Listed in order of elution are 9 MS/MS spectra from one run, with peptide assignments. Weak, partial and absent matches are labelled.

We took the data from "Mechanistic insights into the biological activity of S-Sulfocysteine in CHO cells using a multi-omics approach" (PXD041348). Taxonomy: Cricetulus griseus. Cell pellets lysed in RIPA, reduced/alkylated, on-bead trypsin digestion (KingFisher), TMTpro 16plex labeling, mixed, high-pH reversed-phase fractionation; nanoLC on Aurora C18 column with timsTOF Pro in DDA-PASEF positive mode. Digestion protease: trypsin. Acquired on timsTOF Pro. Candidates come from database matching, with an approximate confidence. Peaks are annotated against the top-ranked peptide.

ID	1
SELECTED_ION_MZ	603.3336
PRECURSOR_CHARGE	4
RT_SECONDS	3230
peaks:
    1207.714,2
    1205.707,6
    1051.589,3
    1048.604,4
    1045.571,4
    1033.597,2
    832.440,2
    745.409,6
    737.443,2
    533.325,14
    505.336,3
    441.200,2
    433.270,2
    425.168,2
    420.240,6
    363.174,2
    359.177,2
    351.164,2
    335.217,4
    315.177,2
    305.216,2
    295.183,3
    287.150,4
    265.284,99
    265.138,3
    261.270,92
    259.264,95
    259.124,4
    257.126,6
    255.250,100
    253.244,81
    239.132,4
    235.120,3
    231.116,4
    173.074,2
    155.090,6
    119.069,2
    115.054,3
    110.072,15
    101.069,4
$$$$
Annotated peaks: nothing assigned
Leading candidate: no confident match

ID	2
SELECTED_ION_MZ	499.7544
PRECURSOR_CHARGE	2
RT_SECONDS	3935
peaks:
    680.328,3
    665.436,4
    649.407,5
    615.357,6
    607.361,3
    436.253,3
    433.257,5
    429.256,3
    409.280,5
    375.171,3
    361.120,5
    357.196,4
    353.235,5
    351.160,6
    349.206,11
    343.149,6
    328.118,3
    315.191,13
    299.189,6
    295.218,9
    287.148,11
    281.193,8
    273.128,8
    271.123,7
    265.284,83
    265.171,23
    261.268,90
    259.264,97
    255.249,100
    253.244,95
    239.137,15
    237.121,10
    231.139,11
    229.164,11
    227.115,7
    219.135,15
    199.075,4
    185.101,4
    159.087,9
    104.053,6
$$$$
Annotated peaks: nothing assigned
Leading candidate: none found

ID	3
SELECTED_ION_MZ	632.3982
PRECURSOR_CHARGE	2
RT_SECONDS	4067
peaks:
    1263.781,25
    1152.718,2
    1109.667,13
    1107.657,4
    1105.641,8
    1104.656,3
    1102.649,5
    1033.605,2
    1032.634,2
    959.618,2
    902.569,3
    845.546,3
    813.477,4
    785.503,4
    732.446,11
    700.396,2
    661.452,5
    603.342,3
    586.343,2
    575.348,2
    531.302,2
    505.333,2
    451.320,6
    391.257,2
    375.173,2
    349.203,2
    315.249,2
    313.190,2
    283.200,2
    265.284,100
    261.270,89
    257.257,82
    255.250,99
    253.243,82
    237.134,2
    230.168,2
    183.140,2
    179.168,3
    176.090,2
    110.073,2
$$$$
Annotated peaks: y(1) +K[TMTpro] (451.320), y(3) +PL (661.452), y(5) +PS (845.546), y(6) +G (902.569), b(4) (603.342), b(5) +P (700.396), b(6) +L (813.477), a(2) (391.257), a(4) (575.348)
Leading candidate: [TMTpro]-GGPSPLK[TMTpro]
Match probability: 75%
Also possible: something else (prob. 25%)

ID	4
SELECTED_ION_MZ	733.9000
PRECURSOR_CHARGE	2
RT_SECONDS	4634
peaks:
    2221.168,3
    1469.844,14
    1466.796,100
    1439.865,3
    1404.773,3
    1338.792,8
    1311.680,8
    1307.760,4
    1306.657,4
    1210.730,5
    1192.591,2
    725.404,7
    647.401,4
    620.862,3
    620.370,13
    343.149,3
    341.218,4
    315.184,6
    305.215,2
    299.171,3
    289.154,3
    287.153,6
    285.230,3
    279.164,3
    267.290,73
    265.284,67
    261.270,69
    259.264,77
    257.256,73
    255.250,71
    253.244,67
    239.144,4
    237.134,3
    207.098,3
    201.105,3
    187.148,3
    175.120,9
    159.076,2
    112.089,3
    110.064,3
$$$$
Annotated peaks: y(1) +R (175.120), b(3) +[TMTpro]-QTL (647.401), prec (1466.796), whole tag (305.215)
Leading candidate: [TMTpro]-QTLMENGITR
Match probability: 25%
Also possible: something else (prob. 75%)

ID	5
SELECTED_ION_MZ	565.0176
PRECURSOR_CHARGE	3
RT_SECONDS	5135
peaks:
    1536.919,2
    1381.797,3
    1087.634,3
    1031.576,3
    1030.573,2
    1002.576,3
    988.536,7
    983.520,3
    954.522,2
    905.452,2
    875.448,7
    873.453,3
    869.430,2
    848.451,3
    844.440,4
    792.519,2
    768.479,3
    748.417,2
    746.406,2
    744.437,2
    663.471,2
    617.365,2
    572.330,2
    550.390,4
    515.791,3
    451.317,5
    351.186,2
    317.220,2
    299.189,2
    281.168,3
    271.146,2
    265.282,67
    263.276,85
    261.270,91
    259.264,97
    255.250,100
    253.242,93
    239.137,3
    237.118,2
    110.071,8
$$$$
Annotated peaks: y(1) +K[TMTpro] (451.317), y(2) +V (550.390), y(3) +I (663.471), y(4) +E (792.519), b(6) (1030.573), b(6) M+1 (1031.576)
Leading candidate: [TMTpro]-WLSLPEIVK[TMTpro]
Match probability: 25%
Also possible: something else (prob. 75%)

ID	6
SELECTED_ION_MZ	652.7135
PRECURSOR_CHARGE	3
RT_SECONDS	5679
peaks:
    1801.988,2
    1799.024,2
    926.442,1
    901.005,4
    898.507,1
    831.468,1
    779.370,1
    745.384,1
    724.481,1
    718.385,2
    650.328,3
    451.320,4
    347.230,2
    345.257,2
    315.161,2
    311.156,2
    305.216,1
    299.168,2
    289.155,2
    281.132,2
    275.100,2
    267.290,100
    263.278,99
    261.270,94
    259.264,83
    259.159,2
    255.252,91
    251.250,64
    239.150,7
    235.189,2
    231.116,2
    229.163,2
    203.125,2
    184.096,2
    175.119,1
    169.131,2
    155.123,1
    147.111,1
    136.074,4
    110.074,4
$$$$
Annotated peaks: y(1) +K[TMTpro] (451.320), b(3) +[TMTpro]-ETD (650.328), b(4) +E (779.370), b(5) +F (926.442), whole tag (305.216)
Leading candidate: [TMTpro]-ETDEFFK[TMTpro]K[TMTpro]
Match probability: 65%
Also possible: something else (prob. 35%)

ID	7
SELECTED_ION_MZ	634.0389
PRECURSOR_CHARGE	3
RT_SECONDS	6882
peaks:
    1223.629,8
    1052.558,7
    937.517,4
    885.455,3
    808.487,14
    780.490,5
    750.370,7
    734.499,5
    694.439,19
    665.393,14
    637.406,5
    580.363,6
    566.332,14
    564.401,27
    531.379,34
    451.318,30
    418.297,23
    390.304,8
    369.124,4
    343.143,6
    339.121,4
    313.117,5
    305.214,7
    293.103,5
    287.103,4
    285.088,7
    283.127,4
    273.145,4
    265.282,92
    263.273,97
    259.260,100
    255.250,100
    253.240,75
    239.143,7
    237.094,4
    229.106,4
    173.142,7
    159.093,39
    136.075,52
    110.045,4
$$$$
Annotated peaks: nothing assigned
Leading candidate: unidentified

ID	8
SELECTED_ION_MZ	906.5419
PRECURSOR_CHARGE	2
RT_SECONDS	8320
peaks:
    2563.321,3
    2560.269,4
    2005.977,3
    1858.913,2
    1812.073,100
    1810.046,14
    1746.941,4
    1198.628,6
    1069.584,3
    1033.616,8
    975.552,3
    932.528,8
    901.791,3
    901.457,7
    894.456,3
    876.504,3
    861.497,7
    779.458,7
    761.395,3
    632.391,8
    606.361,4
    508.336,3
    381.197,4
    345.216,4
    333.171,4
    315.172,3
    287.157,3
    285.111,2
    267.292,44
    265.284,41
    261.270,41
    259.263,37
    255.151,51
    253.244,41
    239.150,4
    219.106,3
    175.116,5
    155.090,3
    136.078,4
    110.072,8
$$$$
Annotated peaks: nothing assigned
Leading candidate: unassigned

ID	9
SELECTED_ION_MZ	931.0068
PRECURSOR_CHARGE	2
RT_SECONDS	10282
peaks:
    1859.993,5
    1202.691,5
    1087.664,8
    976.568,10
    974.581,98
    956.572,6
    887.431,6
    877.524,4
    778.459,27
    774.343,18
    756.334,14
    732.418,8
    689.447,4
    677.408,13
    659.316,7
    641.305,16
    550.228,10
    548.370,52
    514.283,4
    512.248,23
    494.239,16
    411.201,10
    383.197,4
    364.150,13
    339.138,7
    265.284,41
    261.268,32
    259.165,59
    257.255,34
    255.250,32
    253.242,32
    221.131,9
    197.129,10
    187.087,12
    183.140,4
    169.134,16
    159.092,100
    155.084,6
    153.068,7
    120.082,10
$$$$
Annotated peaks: nothing assigned
Leading candidate: unidentified